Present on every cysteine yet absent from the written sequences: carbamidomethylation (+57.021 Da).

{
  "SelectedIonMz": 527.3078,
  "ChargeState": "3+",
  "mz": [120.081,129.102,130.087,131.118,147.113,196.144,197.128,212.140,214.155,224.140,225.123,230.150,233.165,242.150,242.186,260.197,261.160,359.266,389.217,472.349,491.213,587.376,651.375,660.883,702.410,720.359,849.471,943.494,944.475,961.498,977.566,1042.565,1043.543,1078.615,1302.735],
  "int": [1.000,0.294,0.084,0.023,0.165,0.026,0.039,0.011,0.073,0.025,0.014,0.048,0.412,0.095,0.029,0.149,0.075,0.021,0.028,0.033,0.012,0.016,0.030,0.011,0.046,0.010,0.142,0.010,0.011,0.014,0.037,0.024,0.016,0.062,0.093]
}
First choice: FLQLTKFDDLVLK (0.99)
Modifications: none
Monoisotopic mass: 1578.9021 Da
Precursor mass error: -0.4 ppm
Share of listed intensity explained: 89%
Bonds covered: 10 of 12
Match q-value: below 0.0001
Source protein: Thiamine thiazole synthase (thi4, A0A060HED3)
Observed mass: 1578.902 Da
Fragment ions: y1 147.11; y2 260.20; y3 359.27; y4 472.35; y5 587.38; y7 849.47; y8 977.57; y9 1078.62; b2 261.16; b3 389.22; y1-H2O 129.10; y1-NH3 130.09; y2-H2O 242.19; y11-H2O++ 651.38; a2 233.17; internal TK-H2O 212.14; internal LQ-CO 214.16; internal TK 230.15; internal LQ 242.15; internal FDDL 491.21; imm(F) 120.08

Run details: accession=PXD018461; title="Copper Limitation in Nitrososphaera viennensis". Derived from Nitrososphaera viennensis EN76. Recorded for this sample: strain: EN76; material: cells; treatment: copper limitation (TETA chelator); time: 13 days; extract: TRIzol protein extract. The proteins were cleaved with trypsin. Instrument | Q Exactive Plus. Multiply charged fragments may be listed at their singly charged m/z, since the data were charge-deconvoluted.